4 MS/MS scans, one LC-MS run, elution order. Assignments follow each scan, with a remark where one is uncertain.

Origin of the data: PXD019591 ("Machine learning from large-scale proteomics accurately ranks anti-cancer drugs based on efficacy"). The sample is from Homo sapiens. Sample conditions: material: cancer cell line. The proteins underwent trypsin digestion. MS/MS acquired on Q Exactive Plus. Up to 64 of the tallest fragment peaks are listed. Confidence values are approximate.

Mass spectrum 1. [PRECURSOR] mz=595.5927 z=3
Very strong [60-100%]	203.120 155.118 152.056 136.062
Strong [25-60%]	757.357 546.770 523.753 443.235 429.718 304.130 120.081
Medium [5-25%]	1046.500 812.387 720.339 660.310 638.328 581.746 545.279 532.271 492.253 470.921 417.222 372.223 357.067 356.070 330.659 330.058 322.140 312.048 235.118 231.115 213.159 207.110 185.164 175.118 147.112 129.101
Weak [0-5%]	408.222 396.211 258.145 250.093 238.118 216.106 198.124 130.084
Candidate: unknown

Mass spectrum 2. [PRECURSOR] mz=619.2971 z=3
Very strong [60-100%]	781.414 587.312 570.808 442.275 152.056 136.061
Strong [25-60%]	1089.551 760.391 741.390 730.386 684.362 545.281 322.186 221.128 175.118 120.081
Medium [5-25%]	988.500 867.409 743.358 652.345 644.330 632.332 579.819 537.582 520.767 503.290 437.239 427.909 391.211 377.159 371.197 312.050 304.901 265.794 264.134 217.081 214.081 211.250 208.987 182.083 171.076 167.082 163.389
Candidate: not identified

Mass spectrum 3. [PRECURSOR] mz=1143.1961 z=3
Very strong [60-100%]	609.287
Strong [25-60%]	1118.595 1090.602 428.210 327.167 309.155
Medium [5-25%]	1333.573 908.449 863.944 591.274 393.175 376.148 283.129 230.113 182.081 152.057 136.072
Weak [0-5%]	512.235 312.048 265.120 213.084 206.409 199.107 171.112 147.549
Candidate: no confident match

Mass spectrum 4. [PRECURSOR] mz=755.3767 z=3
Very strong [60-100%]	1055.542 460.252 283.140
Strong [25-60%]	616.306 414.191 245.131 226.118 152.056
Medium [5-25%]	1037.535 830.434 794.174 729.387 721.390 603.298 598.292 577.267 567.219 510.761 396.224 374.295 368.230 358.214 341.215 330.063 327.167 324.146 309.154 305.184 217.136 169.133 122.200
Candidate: LMLLNMPGQLPQTLSS(+79.97)PSTR 75% or LMLLNMPGQLPQTLS(+79.97)SPSTR 10%
Same sequence; the site is what is uncertain.
Species: Homo sapiens
Annotation (first sequence): 460.252 (y4), 414.191 (y7 2+), 577.267 (y10 2+), 245.131 (b2), 358.214 (b3), 616.306 (y6-H3PO4), 729.387 (y7-H3PO4), 830.434 (y8-H3PO4), 1055.542 (y10-H3PO4), 217.136 (a2), 226.118 (int. PQ), 283.140 (int. PGQ), 309.154 (int. PQT-H2O), 327.167 (int. PQT), 396.224 (int. PGQL)